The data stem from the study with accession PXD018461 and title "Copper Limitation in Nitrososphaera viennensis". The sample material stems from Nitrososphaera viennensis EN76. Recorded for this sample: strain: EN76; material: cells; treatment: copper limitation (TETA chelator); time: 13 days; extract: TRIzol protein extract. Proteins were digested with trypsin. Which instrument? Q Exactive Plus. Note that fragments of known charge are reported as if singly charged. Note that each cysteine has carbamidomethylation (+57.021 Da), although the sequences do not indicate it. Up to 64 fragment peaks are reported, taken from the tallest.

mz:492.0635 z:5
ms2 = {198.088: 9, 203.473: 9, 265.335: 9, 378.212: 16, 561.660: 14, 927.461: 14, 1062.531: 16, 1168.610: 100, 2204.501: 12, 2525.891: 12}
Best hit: IGTGGTFKDGQIILQGDHRDTVK, 60%
Neutral mass: 2455.281 Da
Annotated peaks:
378.212 → y6²⁺
927.461 → y8
1168.610 → y10
1062.531 → b11